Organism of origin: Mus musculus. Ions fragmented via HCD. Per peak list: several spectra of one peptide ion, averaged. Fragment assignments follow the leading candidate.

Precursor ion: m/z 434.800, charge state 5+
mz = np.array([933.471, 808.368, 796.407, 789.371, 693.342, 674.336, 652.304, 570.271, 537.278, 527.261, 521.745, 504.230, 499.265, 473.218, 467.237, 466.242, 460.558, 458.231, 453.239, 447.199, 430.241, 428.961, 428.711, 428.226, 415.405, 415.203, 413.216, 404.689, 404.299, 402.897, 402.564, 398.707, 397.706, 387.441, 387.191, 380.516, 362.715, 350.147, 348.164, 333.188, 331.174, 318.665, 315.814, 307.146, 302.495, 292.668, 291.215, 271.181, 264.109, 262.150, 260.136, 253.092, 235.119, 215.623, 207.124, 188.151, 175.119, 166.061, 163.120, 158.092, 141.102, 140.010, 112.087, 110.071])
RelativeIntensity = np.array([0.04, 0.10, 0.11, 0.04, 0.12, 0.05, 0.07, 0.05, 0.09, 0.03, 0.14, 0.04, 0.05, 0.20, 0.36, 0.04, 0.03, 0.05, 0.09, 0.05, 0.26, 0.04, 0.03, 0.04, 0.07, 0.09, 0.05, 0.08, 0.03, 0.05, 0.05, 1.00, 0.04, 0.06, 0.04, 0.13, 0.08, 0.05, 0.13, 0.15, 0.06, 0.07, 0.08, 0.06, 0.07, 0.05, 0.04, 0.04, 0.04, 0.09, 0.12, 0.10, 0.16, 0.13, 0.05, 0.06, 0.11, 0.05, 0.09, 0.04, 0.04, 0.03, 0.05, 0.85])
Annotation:
* 175.12 = y1
* 262.15 = y2
* 333.19 = y3
* 430.24 = y4
* 215.62 = y4^2+
* 260.14 = b1
* 331.17 = b2
* 428.23 = b3
* 292.67 = b4^2+
* 796.41 = b6
* 398.71 = b6^2+
* 933.47 = b7
* 467.24 = b7^2+
* 460.56 = b11^3+
* 158.09 = y1-NH3
* 413.22 = y4-NH3
* 499.27 = y5-H3PO4
* 318.67 = y6-H3PO4^2+
* 693.34 = y7-H3PO4
* 808.37 = y8-H3PO4
* 404.69 = y8-H3PO4^2+
* 473.22 = y9-H3PO4^2+
* 521.75 = y10-H3PO4^2+
* 570.27 = y11-H3PO4^2+
* 458.23 = b7-H2O^2+
* 415.20 = p-H3PO4^5+
* 207.12 = int(HP-CO)
* 235.12 = int(HP)
* 253.09 = int(DH)
* 350.15 = int(PDH)
* 447.20 = int(PDHP)
* 466.24 = int(PRPD)
* 110.07 = imm H
* 112.09 = imm R-NH3
* 415.41 = p-H3PO4^5+ isotope
Peptide matches:
1. [iTRAQ4plex]-DAPRPDHPPHDGHS[Phospho]PASR (0.99)
PTMs: an iTRAQ 4-plex tag on the N-terminus and phosphorylation on S14
Molecular formula: C85[13C]3H133N31[15N]O31P
Monoisotopic mass: 2168.9623 Da
Order taken from the database: P5-D6, P8-D11, G12-S14